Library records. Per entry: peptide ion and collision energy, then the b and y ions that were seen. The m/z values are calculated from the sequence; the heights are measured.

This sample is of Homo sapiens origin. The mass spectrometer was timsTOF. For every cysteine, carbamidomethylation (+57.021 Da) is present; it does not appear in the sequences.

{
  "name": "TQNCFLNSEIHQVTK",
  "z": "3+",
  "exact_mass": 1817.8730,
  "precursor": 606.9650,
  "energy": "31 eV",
  "data": [[658.354,999,"y11^2"],[738.369,689,"y12^2"],[1055.548,595,"y9"],[584.820,579,"y10^2"],[504.187,555,"b4"],[528.278,549,"y9^2"],[248.160,500,"y2"],[854.473,430,"y7"],[859.420,405,"y14^2"],[471.256,395,"y8^2"],[612.346,330,"y5"],[651.255,320,"b5"],[725.430,300,"y6"],[795.391,260,"y13^2"],[344.156,245,"b3"],[1168.632,220,"y10"]]
}

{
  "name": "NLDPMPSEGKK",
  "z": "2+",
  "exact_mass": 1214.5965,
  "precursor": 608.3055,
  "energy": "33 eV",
  "data": [[343.161,999,"b3"],[440.214,952,"b4"],[873.450,952,"y8"],[548.304,896,"y5"],[645.357,747,"y6"],[332.229,710,"y3"],[988.477,635,"y9"],[571.254,532,"b5"],[776.397,504,"y7"],[668.307,448,"b6"],[1101.561,392,"y10"]]
}

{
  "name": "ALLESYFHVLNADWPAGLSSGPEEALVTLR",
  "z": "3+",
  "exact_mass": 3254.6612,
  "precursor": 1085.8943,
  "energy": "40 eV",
  "data": [[830.412,999,"b14^2"],[1043.026,818,"b19^2"],[1060.546,777,"b9"],[714.888,724,"y14^2"],[1086.542,707,"b20^2"],[389.251,561,"y3"],[1216.632,549,"y23^2"],[942.968,491,"b17^2"],[737.372,479,"b13^2"],[1115.052,438,"b21^2"],[914.457,427,"b16^2"],[798.933,391,"y16^2"],[1148.103,356,"y22^2"],[629.836,315,"y12^2"],[1171.632,269,"y11"],[1027.578,263,"y9"],[1258.664,245,"y12"],[1084.600,234,"y10"],[1434.216,234,"b27^2"],[1173.630,216,"b10"]]
}

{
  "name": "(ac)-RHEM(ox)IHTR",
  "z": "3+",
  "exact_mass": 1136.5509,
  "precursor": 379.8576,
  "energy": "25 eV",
  "data": [[526.310,999,"y4"],[263.658,478,"y4^2"],[413.226,429,"y3"],[673.345,297,"y5"],[276.167,257,"y2"],[862.399,225,"b6"]]
}